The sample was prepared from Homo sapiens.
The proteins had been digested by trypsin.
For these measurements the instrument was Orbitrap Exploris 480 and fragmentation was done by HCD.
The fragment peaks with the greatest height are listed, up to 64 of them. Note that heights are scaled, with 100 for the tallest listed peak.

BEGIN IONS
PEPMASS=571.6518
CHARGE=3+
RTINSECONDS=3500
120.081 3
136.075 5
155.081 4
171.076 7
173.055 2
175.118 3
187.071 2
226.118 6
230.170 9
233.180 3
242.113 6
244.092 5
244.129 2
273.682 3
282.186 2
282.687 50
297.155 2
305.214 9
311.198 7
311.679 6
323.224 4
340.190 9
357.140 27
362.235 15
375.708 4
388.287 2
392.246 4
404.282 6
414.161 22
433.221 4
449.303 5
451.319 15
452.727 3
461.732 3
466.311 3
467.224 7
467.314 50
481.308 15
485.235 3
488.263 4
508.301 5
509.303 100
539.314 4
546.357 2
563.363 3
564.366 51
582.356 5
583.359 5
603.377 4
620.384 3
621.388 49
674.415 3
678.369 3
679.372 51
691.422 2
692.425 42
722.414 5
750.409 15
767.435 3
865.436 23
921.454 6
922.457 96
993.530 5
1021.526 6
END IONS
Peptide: (tmtpro)-GFP(ox)GADGVAGP(ox)K(tmtpro)
Estimated probability: 0.75
Measured neutral mass: 1711.934 Da
Labelled peaks:
* 451.319 = y1
* 564.366 = y2
* 282.687 = y2(2+)
* 621.388 = y3
* 311.198 = y3(2+)
* 692.425 = y4
* 362.235 = b1
* 509.303 = b2
* 679.372 = b4
* 750.409 = b5
* 865.436 = b6
* 922.457 = b7
* 1021.526 = b8
* 546.357 = y2-H2O
* 603.377 = y3-H2O
* 674.415 = y4-H2O
* 481.308 = a2
* 722.414 = a5
* 993.530 = a8
* 171.076 = int. P(ox)G
* 173.055 = int. DG
* 187.071 = int. AD
* 242.113 = int. P(ox)GA
* 244.092 = int. GAD
* 357.140 = int. P(ox)GAD
* 414.161 = int. P(ox)GADG
* 120.081 = immonium F
* 305.214 = tag ion